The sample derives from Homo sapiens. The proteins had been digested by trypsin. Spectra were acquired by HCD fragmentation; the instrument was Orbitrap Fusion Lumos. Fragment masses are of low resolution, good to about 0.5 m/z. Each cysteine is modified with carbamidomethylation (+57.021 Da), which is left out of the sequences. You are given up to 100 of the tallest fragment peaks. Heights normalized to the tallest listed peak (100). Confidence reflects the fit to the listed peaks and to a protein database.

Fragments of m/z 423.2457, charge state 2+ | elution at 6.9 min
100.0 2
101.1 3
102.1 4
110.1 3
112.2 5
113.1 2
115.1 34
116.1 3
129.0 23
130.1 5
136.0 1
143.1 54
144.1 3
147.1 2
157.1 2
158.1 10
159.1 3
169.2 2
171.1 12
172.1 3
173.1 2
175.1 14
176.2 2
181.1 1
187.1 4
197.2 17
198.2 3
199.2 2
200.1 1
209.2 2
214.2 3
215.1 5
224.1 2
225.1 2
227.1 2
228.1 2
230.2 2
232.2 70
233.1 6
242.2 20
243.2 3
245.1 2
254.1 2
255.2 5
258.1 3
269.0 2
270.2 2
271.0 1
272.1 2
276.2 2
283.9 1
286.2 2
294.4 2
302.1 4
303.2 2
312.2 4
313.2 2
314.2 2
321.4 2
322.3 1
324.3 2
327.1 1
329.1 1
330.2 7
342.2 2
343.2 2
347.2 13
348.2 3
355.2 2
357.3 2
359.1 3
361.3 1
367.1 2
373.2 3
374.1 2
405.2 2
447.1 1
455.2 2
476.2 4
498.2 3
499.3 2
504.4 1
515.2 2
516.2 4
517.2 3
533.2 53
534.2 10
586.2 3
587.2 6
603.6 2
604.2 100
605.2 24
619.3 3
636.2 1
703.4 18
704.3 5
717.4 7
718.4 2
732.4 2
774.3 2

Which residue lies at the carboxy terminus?
Arginine (R).

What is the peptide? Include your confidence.
KLSASSPR
Probability correct: 90%
Other candidates: KLQEATR (5%)
More than one peptide fits the precursor and some of the fragments.

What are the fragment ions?
y1+ 175.1 | y2+ 272.1 | y6+ 604.2 | y7+ 717.4 | b2+ 242.2 | y1-H2O+ 157.1 | y1-NH3+ 158.1 | y2-NH3+ 255.2 | y3-NH3+ 342.2 | y6-H2O+ 586.2 | y6-NH3+ 587.2 | b2-H2O+ 224.1 | b2-NH3+ 225.1 | b3-NH3+ 312.2 | a1+ 101.1 | a2+ 214.2 | y6+ M+1 605.2 | y7+ M+1 718.4

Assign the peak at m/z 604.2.
Peak m/z 604.2 -> y6+: the last 6 residues (SASSPR), charge 1+.

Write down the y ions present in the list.
y1, y2, y6 and y7.